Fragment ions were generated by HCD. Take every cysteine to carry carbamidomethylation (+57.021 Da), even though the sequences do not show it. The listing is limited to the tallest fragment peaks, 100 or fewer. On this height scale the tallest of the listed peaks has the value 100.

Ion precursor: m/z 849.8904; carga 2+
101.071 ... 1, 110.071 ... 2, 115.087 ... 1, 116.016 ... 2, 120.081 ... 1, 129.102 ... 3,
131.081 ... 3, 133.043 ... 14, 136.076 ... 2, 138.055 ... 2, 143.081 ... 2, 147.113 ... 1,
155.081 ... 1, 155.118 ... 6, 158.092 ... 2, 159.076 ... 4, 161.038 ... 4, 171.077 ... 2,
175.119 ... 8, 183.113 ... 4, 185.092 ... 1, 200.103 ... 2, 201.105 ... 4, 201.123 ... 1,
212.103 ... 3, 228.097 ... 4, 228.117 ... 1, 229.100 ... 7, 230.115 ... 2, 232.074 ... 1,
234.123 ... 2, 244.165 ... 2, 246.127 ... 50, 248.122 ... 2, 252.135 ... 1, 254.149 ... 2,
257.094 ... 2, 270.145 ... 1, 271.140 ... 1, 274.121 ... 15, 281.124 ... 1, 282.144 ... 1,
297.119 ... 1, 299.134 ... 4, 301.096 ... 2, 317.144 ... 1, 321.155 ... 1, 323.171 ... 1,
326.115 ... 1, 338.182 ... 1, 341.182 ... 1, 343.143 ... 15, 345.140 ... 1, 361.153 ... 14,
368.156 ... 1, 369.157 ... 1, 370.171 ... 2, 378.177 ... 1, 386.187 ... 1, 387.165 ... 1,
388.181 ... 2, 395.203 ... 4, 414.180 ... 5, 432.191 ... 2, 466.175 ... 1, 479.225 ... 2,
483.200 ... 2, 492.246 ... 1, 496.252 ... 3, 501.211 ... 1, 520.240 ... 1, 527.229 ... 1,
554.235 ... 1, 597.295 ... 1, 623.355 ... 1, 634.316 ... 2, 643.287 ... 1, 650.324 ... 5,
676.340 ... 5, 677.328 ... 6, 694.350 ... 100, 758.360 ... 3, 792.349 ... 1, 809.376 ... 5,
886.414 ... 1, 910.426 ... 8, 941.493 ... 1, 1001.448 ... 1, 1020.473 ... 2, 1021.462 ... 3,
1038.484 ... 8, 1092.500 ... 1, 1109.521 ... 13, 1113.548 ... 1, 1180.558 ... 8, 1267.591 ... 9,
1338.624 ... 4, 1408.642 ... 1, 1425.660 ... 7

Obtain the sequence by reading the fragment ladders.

With m/z 849.8904 and charge 2+, the precursor has a neutral mass of 1697.766 Da.

y ladder from the C-terminus, baseline water + proton = 19.018:
y1 175.119: +156.101 = R
y2 338.182: +163.063 = Y
y3 395.203: +57.021 = G
y4 496.252: +101.049 = T
y5 597.295: +101.043 = T
y6 694.350: +97.055 = P
y7 809.376: +115.026 = D
y8 910.426: +101.050 = T
y9 1038.484: +128.058 = Q
y10 1109.521: +71.037 = A
y11 1180.558: +71.037 = A
y12 1267.591: +87.033 = S
y13 1338.624: +71.033 = A
y14 1425.660: +87.036 = S
Whole peptide (MH+) minus the last y ion: 273.11 = possibly C(+57.02) + L/I, or S + W (order not shown)

Beginning at a proton (1.007), read the b ions from the N-terminus:
b2 274.121: +273.114 = possibly C(+57.02) + L/I, or S + W (order not shown)
b3 361.153: +87.032 = S
b4 432.191: +71.038 = A

Combined: [273.114]SASAAQTDPTTGYR. These steps give only the mass of each gap.

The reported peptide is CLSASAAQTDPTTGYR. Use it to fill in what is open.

The gap of 273.114 is C(+57.02)L, calculated 273.115.
The peptide's calculated mass is 1697.768 Da.

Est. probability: 99%
Peak identities:
mz,ion
175.119,y1 +R
338.182,y2 +Y
395.203,y3 +G
496.252,y4 +T
597.295,y5 +T
694.350,y6 +P
809.376,y7 +D
910.426,y8 +T
1038.484,y9 +Q
1109.521,y10 +A
1180.558,y11 +A
1267.591,y12 +S
1338.624,y13 +A
1425.660,y14 +S
274.121,b2 +CL
361.153,b3 +S
432.191,b4 +A
158.092,y1-17
321.155,y2-17
378.177,y3-17
479.225,y4-17
676.340,y6-18
677.328,y6-17
792.349,y7-17
1020.473,y9-18
1021.462,y9-17
1092.500,y10-17
1408.642,y14-17
343.143,b3-18
414.180,b4-18
501.211,b5-18
643.287,b7-18
133.043,a1
246.127,a2
115.087,int. AA-28
131.081,int. SA-28
143.081,int. AA
159.076,int. SA
183.113,int. LS-18
200.103,int. AQ
201.123,int. LS
212.103,int. QT-18
230.115,int. QT
271.140,int. AAQ
317.144,int. SASA
345.140,int. QTD
520.240,int. PTTGY
101.071,Q immonium
136.076,Y immonium